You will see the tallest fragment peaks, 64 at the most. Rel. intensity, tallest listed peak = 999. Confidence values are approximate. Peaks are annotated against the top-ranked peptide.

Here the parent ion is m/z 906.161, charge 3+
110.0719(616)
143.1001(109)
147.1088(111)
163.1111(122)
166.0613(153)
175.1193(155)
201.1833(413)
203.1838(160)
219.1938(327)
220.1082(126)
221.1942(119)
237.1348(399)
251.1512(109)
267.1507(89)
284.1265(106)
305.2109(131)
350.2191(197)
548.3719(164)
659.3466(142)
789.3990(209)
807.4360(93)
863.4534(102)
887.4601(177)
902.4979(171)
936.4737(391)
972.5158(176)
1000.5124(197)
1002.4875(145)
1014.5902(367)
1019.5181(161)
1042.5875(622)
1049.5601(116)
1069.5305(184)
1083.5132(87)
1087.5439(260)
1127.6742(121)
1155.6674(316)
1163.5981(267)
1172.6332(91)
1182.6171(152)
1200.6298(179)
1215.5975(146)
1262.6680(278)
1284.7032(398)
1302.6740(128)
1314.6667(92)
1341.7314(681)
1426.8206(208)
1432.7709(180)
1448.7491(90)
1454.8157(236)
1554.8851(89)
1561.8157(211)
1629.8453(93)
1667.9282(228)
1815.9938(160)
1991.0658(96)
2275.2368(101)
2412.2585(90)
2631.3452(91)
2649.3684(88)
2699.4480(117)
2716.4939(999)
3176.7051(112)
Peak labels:
175.12,y1 +R
789.40,y6
936.47,y7 +F
1049.56,y8 +I
1163.60,y9 +N
1262.67,y10 +V
1432.77,y12 +GI
1561.82,y13 +E
1042.59,b6
1155.67,b7 +L
1284.70,b8 +E
1341.73,b9 +G
1454.82,b10 +I
1667.93,b12 +VN
1014.59,a6
1127.67,a7
1426.82,a10
110.07,imm H
305.21,tag ion
Best candidate: TK[+304.2054]LEEHLEGIVNIFHQYSVR - secure, 99%
PTMs: an iTRAQ 8-plex tag on K2
Share of listed intensity explained: 43%
Backbone bonds with an ion: 10 of 19
From protein: Protein S100-A12 (S100A12, P80511)
Protein positions: 2-21
Measured neutral mass: 2715.461 Da
Order not fixed by the main ion series: T1-H6, H15-V19

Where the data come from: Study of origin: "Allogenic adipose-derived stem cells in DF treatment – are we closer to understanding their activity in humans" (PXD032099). The sample material stems from Homo sapiens. The sample: material: wound scraping; clinical group: neuropathic diabetic foot ulcer. Proteolytic enzyme: trypsin. The mass spectrometer used for acquisition was Q Exactive. Where isotope peaks gave a fragment's charge, it was converted to its singly charged m/z.